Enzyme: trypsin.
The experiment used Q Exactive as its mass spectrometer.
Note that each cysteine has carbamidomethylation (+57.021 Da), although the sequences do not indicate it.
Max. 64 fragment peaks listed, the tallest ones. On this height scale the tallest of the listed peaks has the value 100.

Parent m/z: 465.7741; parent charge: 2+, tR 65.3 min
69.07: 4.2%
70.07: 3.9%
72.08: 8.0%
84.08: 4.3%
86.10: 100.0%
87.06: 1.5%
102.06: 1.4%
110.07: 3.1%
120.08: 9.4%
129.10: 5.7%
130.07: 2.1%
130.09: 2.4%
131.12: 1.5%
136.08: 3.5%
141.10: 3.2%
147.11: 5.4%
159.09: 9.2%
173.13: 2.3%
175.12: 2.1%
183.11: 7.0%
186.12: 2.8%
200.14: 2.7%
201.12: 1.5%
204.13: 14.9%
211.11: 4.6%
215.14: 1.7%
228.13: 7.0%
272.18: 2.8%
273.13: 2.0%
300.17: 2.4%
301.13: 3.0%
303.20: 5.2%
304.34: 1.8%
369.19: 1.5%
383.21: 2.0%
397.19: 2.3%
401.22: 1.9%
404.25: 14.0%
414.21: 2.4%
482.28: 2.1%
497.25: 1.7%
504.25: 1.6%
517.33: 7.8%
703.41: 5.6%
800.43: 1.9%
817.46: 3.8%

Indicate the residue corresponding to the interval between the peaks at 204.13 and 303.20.
The peaks are 99.07 apart, matching valine (V) with residue mass 99.07.

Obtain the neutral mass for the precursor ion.
Taking the proton mass 1.00728 off the m/z and then multiplying by 2 gives 929.534 Da.

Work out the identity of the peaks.
y1 = 147.11; y2 = 204.13; y3 = 303.20; y4 = 404.25; y5 = 517.33; y6 = 703.41; y7 = 817.46; b2 = 228.13; b3 = 414.21; y1-H2O = 129.10; y1-NH3 = 130.09; y2-H2O = 186.12; y7-NH3 = 800.43; b2-NH3 = 211.11; b3-NH3 = 397.19; a2 = 200.14; int TV-CO = 173.13; int TV-H2O = 183.11; int TV = 201.12; int IT = 215.14; int WI-CO = 272.18; int NW-CO = 273.13; int WI = 300.17; int NW = 301.13; int WIT-H2O = 383.21; int WIT = 401.22; imm V = 72.08; imm K-NH3 = 84.08; imm L/I = 86.10; imm N = 87.06; imm W = 159.09

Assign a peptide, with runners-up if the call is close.
INWITVGK, probability 99%

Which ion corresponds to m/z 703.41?
m/z 703.41 is due to y6, that is, the last 6 residues (WITVGK), charge 1+.

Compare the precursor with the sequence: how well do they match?
The calculated m/z is 465.7740, so the error is +0.2 ppm.

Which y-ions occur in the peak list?
y1, y2, y3, y4, y5, y6 and y7.

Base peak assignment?
Peak at m/z 86.10, assigned imm L/I: the immonium ion of leucine or isoleucine.